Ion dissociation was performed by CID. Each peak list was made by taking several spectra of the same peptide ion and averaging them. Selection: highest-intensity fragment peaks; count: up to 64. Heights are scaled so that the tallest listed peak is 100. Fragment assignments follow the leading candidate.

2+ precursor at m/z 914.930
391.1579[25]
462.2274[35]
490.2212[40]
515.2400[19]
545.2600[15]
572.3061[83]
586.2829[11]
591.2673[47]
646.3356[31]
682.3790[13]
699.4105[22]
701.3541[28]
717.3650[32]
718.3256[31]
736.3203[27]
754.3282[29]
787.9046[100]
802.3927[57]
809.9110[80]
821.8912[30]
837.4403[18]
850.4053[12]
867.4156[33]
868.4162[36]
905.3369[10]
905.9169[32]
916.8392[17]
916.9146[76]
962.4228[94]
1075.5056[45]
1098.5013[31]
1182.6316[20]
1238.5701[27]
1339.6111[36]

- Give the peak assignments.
  962.4228 y9; 572.3061 y6; 802.3927 y8; 591.2673 b6; 1075.5056 y10; 490.2212 b5; 1339.6111 y12; 868.4162 b8 isotope; 462.2274 a5; 867.4156 b8; 905.9169 parent-H2O²⁺; 821.8912 y15²⁺; 754.3282 b7; 701.3541 y7; 1238.5701 y11; 736.3203 b7-H2O; 391.1579 b4

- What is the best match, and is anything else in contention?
  GEFGVTYLC[+57.0215]TEPATGAR, 0.99

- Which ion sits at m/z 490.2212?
  The ion observed at m/z 490.2212 is b5. It represents the first 5 residues (GEFGV), charge 1+.